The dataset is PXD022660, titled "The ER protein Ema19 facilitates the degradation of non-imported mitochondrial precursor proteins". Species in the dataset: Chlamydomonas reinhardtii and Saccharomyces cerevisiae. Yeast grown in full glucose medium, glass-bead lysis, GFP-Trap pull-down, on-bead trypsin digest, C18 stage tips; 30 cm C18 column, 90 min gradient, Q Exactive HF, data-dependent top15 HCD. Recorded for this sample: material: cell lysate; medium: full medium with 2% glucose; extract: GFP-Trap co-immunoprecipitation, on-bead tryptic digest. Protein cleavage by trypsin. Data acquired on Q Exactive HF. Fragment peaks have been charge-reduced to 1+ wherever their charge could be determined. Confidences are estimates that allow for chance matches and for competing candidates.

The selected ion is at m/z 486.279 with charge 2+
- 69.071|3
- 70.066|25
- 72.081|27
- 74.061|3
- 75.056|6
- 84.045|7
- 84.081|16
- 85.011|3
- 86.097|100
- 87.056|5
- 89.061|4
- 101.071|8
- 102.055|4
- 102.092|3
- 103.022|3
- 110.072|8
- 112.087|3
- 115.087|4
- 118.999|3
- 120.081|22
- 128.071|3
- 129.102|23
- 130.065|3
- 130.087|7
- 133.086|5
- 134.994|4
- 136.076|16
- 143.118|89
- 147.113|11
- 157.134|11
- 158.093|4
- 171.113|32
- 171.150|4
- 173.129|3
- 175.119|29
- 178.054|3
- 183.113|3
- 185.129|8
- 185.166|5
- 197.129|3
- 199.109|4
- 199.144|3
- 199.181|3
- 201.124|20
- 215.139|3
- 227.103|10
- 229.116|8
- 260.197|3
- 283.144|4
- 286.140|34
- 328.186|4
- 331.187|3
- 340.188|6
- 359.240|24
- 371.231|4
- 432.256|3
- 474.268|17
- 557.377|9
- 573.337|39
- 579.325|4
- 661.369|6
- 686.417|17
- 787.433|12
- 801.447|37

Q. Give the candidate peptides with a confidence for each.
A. GIDIVDLAR - almost certain

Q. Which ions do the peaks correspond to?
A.
* 86.097 = Imm-L/I
* 143.118 = a2
* 573.337 = y5
* 801.447 = y7
* 286.140 = b3
* 171.113 = b2
* 175.119 = y1
* 72.081 = Imm-V
* 359.240 = y3
* 201.124 = int ID-CO
* 474.268 = y4
* 686.417 = y6
* 157.134 = int LA-CO
* 185.129 = int LA
* 229.116 = int ID
* 328.186 = int DIV
* 158.093 = y1-NH3
* 112.087 = Imm-R-NH3

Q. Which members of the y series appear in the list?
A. y1, y3, y4, y5, y6 and y7.

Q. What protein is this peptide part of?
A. Large subunit GTPase 1 (LSG1, P53145, Saccharomyces cerevisiae), residues 545 to 553.